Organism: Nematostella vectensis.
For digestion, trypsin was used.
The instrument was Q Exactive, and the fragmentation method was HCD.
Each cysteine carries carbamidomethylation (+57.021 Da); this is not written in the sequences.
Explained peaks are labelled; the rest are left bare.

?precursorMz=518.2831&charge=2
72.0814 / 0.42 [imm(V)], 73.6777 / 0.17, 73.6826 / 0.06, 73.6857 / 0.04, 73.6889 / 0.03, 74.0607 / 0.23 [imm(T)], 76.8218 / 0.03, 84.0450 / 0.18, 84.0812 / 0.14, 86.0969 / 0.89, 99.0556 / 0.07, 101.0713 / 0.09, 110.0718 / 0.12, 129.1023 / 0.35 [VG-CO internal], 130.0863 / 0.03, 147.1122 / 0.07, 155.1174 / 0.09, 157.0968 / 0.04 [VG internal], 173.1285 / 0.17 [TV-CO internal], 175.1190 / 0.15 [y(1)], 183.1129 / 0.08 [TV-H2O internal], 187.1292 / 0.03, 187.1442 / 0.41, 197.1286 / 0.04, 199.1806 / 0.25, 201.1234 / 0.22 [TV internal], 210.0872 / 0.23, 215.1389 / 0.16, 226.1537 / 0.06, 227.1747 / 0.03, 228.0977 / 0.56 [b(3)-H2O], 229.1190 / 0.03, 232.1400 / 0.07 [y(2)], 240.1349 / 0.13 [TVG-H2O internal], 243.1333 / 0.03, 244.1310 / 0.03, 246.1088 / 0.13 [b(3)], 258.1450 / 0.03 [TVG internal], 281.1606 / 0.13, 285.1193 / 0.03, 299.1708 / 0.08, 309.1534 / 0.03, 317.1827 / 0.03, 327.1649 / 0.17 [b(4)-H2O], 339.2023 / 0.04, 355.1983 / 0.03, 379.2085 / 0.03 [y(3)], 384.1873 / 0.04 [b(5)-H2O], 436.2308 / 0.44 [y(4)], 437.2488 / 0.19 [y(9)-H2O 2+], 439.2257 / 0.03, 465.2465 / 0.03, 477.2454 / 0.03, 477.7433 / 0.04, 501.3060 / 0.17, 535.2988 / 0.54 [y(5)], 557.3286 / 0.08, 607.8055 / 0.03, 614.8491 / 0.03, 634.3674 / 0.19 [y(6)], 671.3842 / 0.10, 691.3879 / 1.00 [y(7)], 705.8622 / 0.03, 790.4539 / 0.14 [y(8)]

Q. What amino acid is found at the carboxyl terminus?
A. The residue is arginine (R).

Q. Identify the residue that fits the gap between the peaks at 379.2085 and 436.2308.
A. Difference 57.0223, in line with glycine (G) (residue mass 57.0215).

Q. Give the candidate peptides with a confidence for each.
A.
#1 GSTVGVVGFGR 99%

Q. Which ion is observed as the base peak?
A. The peak at m/z 691.3879 comes from y(7), that is, the last 7 residues (GVVGFGR), charge 1+.

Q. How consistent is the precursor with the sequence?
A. We calculate m/z 518.2827, so the error is +0.7 ppm.